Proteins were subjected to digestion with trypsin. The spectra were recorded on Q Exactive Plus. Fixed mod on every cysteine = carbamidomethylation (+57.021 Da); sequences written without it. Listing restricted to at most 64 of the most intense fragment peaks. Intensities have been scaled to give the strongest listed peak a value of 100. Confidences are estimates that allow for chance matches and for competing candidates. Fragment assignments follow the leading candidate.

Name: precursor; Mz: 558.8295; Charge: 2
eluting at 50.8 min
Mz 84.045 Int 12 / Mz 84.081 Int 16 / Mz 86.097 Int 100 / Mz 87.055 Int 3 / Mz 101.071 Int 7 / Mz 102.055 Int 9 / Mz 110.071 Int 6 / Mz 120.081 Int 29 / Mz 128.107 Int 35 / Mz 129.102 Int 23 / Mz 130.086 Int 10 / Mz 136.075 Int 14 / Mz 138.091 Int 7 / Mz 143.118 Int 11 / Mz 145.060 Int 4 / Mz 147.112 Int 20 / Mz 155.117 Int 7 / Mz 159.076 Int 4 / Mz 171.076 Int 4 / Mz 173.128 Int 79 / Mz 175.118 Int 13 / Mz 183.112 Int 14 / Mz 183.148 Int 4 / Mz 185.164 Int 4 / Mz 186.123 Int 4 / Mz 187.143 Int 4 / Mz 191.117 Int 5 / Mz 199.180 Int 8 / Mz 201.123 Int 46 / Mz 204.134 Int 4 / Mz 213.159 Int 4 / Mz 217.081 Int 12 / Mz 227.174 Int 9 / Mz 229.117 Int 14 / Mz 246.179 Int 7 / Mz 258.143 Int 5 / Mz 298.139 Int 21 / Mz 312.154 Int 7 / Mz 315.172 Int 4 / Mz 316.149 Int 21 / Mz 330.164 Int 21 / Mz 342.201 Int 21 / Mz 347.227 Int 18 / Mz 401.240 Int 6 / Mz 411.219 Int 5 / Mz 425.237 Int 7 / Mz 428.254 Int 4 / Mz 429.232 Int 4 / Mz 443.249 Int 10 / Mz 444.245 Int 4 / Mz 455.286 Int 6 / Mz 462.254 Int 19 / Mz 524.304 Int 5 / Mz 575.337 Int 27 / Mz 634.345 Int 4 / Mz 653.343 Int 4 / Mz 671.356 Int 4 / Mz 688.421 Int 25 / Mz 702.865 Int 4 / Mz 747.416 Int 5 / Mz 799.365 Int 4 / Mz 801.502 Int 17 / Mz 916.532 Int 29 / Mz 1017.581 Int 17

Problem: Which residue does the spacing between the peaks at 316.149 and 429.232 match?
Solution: Gap 113.083: leucine or isoleucine (L/I), residue mass 113.084.

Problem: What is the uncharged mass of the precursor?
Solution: 1115.644 Da, calculated as (m/z − 1.00728) × 2.

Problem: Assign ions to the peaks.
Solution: [(147.11, "y(1) +K"), (246.18, "y(2) +V"), (347.23, "y(3) +T"), (462.25, "y(4) +D"), (575.34, "y(5) +L"), (688.42, "y(6) +L"), (801.50, "y(7) +L"), (916.53, "y(8) +D"), (1017.58, "y(9) +T"), (201.12, "b(2) +VT"), (316.15, "b(3) +D"), (429.23, "b(4) +L"), (129.10, "y(1)-H2O"), (130.09, "y(1)-NH3"), (444.25, "y(4)-H2O"), (183.11, "b(2)-H2O"), (298.14, "b(3)-H2O"), (411.22, "b(4)-H2O"), (524.30, "b(5)-H2O"), (173.13, "a(2)"), (401.24, "a(4)"), (199.18, "LL-CO internal"), (217.08, "TD internal"), (227.17, "LL internal"), (229.12, "DL internal"), (312.15, "TDL-H2O internal"), (330.16, "TDL internal"), (342.20, "DLL internal"), (443.25, "TDLL internal"), (455.29, "DLLL internal"), (84.08, "Imm-K-NH3"), (86.10, "Imm-L/I")]

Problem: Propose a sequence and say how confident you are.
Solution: VTDLLLDTVK
Reliability: high